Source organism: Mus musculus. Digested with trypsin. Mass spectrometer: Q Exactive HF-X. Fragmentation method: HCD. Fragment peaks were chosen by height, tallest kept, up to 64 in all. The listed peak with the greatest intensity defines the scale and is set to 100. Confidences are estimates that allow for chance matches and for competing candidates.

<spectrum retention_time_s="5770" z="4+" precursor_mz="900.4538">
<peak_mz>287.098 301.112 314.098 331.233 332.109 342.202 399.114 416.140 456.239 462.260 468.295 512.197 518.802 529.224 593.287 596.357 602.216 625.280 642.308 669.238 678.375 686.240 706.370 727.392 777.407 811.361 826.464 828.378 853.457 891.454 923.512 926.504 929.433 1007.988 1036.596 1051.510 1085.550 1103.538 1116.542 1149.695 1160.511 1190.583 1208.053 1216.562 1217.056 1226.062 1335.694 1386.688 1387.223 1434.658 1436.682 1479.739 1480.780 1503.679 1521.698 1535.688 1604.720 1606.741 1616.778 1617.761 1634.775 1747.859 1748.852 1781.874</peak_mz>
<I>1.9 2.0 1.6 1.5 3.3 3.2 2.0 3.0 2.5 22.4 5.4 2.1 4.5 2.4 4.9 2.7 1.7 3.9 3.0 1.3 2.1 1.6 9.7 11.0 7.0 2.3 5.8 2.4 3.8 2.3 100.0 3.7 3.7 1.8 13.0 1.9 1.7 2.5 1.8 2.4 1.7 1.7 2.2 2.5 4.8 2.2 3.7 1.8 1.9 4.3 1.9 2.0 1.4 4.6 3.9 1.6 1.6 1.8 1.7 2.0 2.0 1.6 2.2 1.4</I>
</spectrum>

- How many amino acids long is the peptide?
  A total of 31 residues.

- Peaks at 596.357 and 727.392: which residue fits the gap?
  The peaks are 131.035 apart, matching methionine (M) with residue mass 131.040.

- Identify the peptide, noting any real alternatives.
  ILDNGEWTPTLQHYLSYSEDSLLPVMQHLAK
Confidence: 0.99

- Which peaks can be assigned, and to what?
  287.098 = internal DNG, 301.112 = internal NGE, 314.098 = internal SED-H2O, 331.233 = y(3)+, 332.109 = internal SED, 342.202 = b(3)+, 416.140 = internal DNGE, 456.239 = b(4)+, 462.260 = y(8)++, 468.295 = y(4)+, 518.802 = y(9)++, 593.287 = internal PVMQH, 596.357 = y(5)+, 625.280 = b(6)-NH3+, 642.308 = b(6)+, 706.370 = internal PVMQHL, 727.392 = y(6)+, 811.361 = b(7)-NH3+, 826.464 = y(7)+, 828.378 = b(7)+, 891.454 = b(15)++, 923.512 = y(8)+, 929.433 = b(8)+, 1007.988 = b(17)-NH3++, 1036.596 = y(9)+, 1051.510 = b(18)-NH3++, 1149.695 = y(10)+, 1216.562 = b(21)-H2O++, 1217.056 = b(21)-NH3++, 1335.694 = y(23)++, 1436.682 = b(25)++, 1480.780 = y(13)+, 1634.775 = b(28)++, 1781.874 = b(15)+